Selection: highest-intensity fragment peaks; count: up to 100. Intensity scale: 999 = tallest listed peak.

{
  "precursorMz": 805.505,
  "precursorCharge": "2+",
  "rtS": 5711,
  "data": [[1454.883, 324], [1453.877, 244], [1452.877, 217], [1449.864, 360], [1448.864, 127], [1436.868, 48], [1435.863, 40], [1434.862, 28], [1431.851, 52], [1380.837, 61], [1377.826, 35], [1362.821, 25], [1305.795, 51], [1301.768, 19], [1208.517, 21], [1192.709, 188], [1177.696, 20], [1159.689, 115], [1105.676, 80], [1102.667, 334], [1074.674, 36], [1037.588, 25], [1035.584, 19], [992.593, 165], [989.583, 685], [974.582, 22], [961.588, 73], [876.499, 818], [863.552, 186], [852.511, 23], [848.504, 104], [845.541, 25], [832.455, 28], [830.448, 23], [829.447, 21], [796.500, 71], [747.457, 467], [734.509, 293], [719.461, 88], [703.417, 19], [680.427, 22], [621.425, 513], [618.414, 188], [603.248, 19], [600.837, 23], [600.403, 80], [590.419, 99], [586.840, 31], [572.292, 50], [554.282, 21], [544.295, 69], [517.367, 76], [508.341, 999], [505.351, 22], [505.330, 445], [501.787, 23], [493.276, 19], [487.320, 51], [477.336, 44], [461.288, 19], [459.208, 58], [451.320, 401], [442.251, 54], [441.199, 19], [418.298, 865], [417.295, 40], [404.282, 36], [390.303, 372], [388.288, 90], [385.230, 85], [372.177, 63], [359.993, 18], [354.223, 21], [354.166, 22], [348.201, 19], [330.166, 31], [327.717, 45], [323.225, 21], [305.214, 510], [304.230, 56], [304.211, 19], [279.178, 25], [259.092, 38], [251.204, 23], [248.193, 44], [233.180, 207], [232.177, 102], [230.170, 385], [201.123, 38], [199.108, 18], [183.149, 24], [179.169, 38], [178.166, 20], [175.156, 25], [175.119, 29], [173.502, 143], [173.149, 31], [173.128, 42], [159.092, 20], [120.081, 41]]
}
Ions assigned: 451.320 [y1 +K(tmtpro)] | 508.341 [y2 +G] | 621.425 [y3 +L] | 734.509 [y4 +L] | 863.552 [y5 +E] | 992.593 [y6 +E] | 1105.676 [y7 +L] | 1192.709 [y8 +S] | 418.298 [b1 +(tmtpro)-L] | 505.330 [b2 +S] | 618.414 [b3 +L] | 747.457 [b4 +E] | 876.499 [b5 +E] | 989.583 [b6 +L] | 1102.667 [b7 +L] | 1159.689 [b8 +G] | 845.541 [y5-H2O] | 974.582 [y6-H2O] | 487.320 [b2-H2O] | 600.403 [b3-H2O] | 390.303 [a1] | 477.336 [a2] | 590.419 [a3] | 719.461 [a4] | 848.504 [a5] | 961.588 [a6] | 1074.674 [a7] | 796.500 [precursor-H2O++] | 173.128 [internal SL-CO] | 201.123 [internal SL] | 259.092 [internal EE] | 330.166 [internal SLE] | 354.166 [internal LEE-H2O] | 372.177 [internal LEE] | 459.208 [internal SLEE] | 305.214 [tag ion]
Peptide: (tmtpro)-LSLEELLGK(tmtpro)
Probability: 0.99
Other contenders: none found
Chemical formula: C61[13C]14H130N12[15N]4O21 | Monoisotopic mass: 1608.9948 Da | Explained intensity: 69% | Bond coverage: 8 of 8

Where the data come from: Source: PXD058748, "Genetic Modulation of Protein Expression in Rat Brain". Organism(s): Rattus norvegicus. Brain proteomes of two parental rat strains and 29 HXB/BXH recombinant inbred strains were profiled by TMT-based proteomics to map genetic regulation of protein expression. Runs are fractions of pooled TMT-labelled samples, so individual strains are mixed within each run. Sample conditions: material: whole brain. Enzyme used for proteolysis: trypsin. The mass spectrometer used was Orbitrap Fusion, with HCD as the fragmentation method.